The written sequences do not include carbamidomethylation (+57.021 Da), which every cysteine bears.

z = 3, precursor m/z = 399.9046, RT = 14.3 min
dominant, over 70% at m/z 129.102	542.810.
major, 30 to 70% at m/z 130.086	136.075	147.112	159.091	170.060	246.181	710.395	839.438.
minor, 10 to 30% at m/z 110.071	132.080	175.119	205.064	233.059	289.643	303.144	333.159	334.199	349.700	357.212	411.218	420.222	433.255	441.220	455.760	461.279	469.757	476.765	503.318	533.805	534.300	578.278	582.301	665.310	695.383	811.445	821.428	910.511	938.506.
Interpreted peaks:
mz,ion
129.102,y1-18
130.086,y1-17
136.075,imm. Y
147.112,y1
246.181,y2
357.212,y3-18
433.255,b3
461.279,y7(2+)
476.765,b7(2+)
503.318,y4
533.805,y8-18(2+)
534.300,y8-17(2+)
542.810,y8(2+)
582.301,YRVY internal
695.383,b5
Possible sequences:
#1 LYRVYKEVK (secure, 99%)
Mods: none
Elemental formula: C57H92N14O14
Calculated mass: 1196.6917 Da
Mass error: +0.2 ppm
Share of listed intensity explained: 50%
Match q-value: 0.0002
Source protein: ATP synthase peripheral stalk subunit b, mitochondrial (ATP5PB, P24539)
Position in protein: 186-194
Organism: Homo sapiens
Measured neutral mass: 1196.692 Da
Order taken from the database: V4-Y5, K6-E7

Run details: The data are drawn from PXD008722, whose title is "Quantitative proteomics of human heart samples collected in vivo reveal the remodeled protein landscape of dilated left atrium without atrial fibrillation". Source organism: Homo sapiens. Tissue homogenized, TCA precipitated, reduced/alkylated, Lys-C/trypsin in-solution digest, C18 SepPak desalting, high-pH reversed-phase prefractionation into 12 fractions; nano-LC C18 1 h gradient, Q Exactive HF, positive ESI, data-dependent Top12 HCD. Experimental condition: material: right atrium biopsy; clinical group: mitral valve regurgitation; fraction: 12. The proteins had been digested by trypsin. The fragments were produced by HCD.